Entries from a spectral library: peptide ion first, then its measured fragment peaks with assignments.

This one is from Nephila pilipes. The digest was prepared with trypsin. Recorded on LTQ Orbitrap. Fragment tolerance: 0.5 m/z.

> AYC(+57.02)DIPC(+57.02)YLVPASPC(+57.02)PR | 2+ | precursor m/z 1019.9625
784.40; 100 "y7" / 1255.24; 97 "b10" / 1416.55; 43 "y12"
623.10; 8 "b5" / 883.46; 8 "y8" / 1237.26; 7 "b10-H2O"
858.75; 6 / 1156.35; 5 "b9" / 824.71; 5
996.24; 4 "y9" / 1510.44; 4 "b13" / 529.34; 4 "y4"
934.51; 3 / 1341.40; 3 / 1001.43; 3
796.43; 3 / 616.54; 3 / 674.36; 3
815.80; 3 / 1188.89; 3 / 1423.41; 2 "b12"
1003.92; 2 / 1007.70; 2 / 765.63; 2
1227.20; 2 / 1159.69; 2 / 1424.62; 2
1123.70; 2 / 708.97; 2 / 576.84; 2
1128.83; 2 / 884.41; 2 "y8 13C" / 1032.91; 2
510.28; 2 / 1043.21; 1 / 1209.17; 1
891.40; 1 / 745.53; 1 / 887.51; 1
1359.76; 1 / 1436.44; 1 / 1364.30; 1
773.37; 1 / 633.08; 1 / 532.19; 1
1157.26; 1 "b9 13C" / 1033.61; 1 / 1398.79; 1
603.27; 1
Estimated confidence: 0.99

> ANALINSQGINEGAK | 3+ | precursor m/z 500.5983
483.15; 100 "b5" / 509.30; 56 "y10²⁺" / 688.34; 50 "y7"
482.55; 41 "b10-H2O²⁺" / 518.31; 27 "y5" / 488.67; 24
565.89; 23 "y11²⁺" / 631.33; 23 "y6" / 452.26; 15 "y9²⁺"
370.04; 14 "b4" / 649.02; 13 "y13-H2O²⁺" / 816.49; 12 "y8"
466.20; 11 "b5-NH3" / 657.95; 10 "y13²⁺" / 556.56; 10
408.74; 10 "y8²⁺" / 465.50; 8 / 869.35; 7 "b9"
352.98; 7 / 344.65; 7 "y7²⁺" / 622.45; 7 "y12²⁺"
799.39; 6 / 812.36; 6 "b8" / 852.28; 6
477.75; 6 / 491.45; 6 / 489.43; 6
330.18; 6 / 312.11; 6 / 484.08; 5 "b5 13C"
597.29; 5 "b6" / 399.60; 5 / 455.24; 5
1376.88; 5 / 469.20; 4 / 244.18; 4
397.75; 4 "b8-H2O²⁺" / 406.96; 4 / 435.11; 4
677.42; 4 "b14²⁺" / 226.09; 4 / 257.08; 3
202.18; 3 / 667.61; 3 / 613.38; 3
569.18; 3 / 477.01; 3 / 790.39; 3
412.03; 3 / 794.95; 3 / 1282.61; 3 "b13"
325.45; 3 / 404.14; 3 "y4" / 387.46; 3
426.35; 3 / 274.90; 2 / 788.45; 2
425.35; 2 / 448.05; 2 / 913.40; 2
313.34; 2 / 440.27; 2 / 640.07; 2
333.55; 2
Estimated confidence: 0.99

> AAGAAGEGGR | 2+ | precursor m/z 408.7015
532.33; 100 / 674.42; 38 "y8" / 337.74; 38 "y8²⁺"
603.41; 37 / 285.00; 30 / 475.30; 30 "y5"
399.58; 21 "precursor-H2O²⁺" / 342.11; 18 "b5" / 213.97; 14
257.05; 11 / 289.27; 10 "y3" / 528.18; 9 "b7"
142.99; 7 "b2" / 169.12; 7 / 533.34; 5
418.31; 5 "y4" / 240.16; 4 / 675.49; 3 "y8 13C"
314.20; 3 "a5" / 400.34; 3 / 232.04; 2 "y2"
373.13; 2 / 604.50; 2 / 328.39; 1
476.36; 1 "y5 13C" / 585.48; 1 / 297.27; 1
510.47; 1 / 302.23; 1 / 141.12; 1
642.36; 1 "b9"
Estimated confidence: 0.85
Also possible: AAAGAGEGGR - 0.15